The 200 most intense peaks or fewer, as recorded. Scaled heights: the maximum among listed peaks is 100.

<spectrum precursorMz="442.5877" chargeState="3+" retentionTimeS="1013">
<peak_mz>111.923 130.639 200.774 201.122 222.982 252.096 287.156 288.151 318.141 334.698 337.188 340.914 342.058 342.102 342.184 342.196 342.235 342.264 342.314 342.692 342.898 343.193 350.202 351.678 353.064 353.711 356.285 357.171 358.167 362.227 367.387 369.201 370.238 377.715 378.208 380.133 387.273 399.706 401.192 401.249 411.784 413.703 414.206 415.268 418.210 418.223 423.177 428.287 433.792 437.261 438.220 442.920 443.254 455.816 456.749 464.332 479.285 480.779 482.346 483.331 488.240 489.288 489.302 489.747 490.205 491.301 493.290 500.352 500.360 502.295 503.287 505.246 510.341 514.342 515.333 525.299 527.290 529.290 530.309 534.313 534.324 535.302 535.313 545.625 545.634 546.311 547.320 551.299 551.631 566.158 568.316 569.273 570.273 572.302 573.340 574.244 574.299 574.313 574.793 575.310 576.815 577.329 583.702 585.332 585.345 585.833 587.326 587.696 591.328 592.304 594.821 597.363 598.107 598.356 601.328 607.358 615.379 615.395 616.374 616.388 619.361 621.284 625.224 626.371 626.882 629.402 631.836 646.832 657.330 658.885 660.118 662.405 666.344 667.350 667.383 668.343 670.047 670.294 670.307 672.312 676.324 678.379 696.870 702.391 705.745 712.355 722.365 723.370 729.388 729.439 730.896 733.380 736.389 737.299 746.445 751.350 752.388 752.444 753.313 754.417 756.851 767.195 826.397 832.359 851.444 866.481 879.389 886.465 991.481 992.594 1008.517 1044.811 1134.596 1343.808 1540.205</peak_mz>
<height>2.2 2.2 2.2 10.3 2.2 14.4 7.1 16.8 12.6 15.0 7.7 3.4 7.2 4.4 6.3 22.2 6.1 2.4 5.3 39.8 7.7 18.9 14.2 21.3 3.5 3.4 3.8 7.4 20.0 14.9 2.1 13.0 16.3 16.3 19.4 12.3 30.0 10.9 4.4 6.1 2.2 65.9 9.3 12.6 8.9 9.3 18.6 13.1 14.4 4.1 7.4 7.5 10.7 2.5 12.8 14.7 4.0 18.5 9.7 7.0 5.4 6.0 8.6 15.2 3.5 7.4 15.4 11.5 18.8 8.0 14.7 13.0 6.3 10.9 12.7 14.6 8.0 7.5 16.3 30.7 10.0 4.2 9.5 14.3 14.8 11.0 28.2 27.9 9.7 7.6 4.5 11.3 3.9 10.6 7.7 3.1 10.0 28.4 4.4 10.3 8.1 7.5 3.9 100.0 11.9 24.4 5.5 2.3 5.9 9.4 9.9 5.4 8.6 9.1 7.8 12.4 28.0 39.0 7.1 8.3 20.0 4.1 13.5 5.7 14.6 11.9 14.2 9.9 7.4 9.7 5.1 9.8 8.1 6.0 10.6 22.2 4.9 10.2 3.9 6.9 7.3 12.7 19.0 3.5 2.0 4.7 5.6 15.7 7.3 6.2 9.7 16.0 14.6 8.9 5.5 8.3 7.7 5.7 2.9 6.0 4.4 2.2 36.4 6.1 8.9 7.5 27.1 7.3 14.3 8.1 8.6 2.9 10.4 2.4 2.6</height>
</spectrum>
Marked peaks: 387.273 is y3 +LVR; 500.352 is y4 +I; 615.379 is y5 +D; 752.444 is y6 +H; 866.481 is y8 +GG; 585.332 is y10++ +FR; 574.313 is b6; 826.397 is b8 +HD; 413.703 is b8++; 482.346 is y4-H2O; 483.331 is y4-NH3; 597.363 is y5-H2O; 598.356 is y5-NH3; 503.287 is y9-NH3++; 576.815 is y10-NH3++; 1134.596 is b11-NH3; 418.223 is internal FRGG; 414.206 is b8++ 13C; 585.833 is y10++ 13C
Candidates:
* GVFRGGHDILVR 99%
Formula: C59H96N20O15
Matched intensity: 21%
Source protein: Coatomer subunit gamma-1 (Copg1, Q9QZE5)
Residues: 832-843
Taxon: Mus musculus
Measured neutral mass: 1324.741 Da

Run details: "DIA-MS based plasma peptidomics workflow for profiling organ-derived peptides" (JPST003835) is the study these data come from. The sample was sourced from Mus musculus. Proteolytic digestion was not part of the sample preparation. Instrument used: timsTOF HT.